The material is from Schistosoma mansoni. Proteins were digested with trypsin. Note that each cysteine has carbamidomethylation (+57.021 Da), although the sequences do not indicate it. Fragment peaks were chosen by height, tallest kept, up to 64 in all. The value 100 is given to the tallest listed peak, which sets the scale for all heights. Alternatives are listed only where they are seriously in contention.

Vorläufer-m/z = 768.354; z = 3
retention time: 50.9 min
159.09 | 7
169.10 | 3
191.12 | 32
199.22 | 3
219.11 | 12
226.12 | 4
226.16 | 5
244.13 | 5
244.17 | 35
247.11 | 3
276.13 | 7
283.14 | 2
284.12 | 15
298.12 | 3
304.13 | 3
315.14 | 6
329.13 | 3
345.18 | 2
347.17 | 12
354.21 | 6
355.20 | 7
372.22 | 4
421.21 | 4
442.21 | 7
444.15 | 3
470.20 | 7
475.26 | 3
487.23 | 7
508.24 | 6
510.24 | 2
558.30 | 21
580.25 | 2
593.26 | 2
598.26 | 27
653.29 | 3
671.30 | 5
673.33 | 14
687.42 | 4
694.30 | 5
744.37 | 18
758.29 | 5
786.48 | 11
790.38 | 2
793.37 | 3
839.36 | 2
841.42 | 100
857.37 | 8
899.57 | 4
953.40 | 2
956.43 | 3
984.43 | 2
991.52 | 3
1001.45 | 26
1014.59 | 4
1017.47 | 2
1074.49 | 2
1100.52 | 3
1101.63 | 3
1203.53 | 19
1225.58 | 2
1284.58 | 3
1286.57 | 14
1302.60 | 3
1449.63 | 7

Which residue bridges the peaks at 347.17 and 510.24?
The step is 163.07; tyrosine (Y) has residue mass 163.06 and matches it.

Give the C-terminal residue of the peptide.
Lysine (K).

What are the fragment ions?
159.09	imm(W)
169.10	int PA
191.12	a2+
219.11	b2+
226.12	int QP
226.16	y2-H2O+
244.13	int DK
244.17	y2+
276.13	int FQ
284.12	int PAD
315.14	int WQ
329.13	int CPA
345.18	int TDK
347.17	b3+
354.21	y3-H2O+
355.20	y3-NH3+
372.22	y3+
421.21	y7++
444.15	int CPAD
470.20	int PADW
508.24	int YTDK
510.24	b4+
558.30	y4+
598.26	int PADWQ
673.33	y5+
744.37	y6+
841.42	y7+
984.43	y8-NH3+
1001.45	y8+
1017.47	b8+
1074.49	b9+
1100.52	y9+
1203.53	b10+
1284.58	b11-H2O+
1286.57	y11+
1302.60	b11+
1449.63	y12+

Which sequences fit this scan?
AFQYTDKYGEVCPADWQPK, secure

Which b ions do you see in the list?
b2, b3, b4, b8, b9, b10 and b11.

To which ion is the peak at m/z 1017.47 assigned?
The peak at m/z 1017.47 is the ion b8+, which here means the first 8 residues (AFQYTDKY), charge 1+.